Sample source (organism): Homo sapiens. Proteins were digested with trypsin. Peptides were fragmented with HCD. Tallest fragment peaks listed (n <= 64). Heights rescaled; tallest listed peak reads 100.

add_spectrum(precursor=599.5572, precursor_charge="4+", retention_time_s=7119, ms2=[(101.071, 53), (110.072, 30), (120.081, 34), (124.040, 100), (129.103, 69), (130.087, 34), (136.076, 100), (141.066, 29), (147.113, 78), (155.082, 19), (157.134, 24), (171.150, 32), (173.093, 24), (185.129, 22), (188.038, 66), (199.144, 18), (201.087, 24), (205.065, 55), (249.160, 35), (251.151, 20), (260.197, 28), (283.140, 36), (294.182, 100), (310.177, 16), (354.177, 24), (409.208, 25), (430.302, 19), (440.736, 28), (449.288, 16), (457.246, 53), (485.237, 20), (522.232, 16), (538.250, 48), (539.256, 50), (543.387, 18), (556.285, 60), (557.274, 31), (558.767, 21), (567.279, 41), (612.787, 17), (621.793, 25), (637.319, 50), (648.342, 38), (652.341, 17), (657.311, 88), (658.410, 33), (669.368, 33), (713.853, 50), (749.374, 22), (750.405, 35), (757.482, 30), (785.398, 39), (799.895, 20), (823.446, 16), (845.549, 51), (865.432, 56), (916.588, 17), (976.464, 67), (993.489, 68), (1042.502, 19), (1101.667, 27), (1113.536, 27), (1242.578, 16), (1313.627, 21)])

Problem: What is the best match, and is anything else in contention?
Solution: KQNANLQTAIAEAEQHGEMALK (0.99)

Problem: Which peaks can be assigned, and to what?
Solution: 101.07 -> Imm-Q, 110.07 -> Imm-H, 129.10 -> y1-18, 130.09 -> y1-17, 147.11 -> y1, 260.20 -> y2, 354.18 -> b3-17, 440.74 -> b8-18^2, 539.26 -> b5-17, 556.29 -> b5, 557.27 -> y10^2, 612.79 -> y11-18^2, 621.79 -> y11^2, 648.34 -> y6, 652.34 -> b6-17, 657.31 -> y12^2, 669.37 -> b6, 713.85 -> y13^2, 749.37 -> y14^2, 785.40 -> y7, 799.90 -> y15^2, 865.43 -> b16-18^2, 1042.50 -> y9, 1113.54 -> y10, 1242.58 -> y11, 1313.63 -> y12

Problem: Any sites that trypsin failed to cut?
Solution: 1, namely after K1.

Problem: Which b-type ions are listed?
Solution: b5 and b6.

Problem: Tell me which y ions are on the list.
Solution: y1, y2, y6, y7, y9, y10, y11, y12, y13, y14 and y15.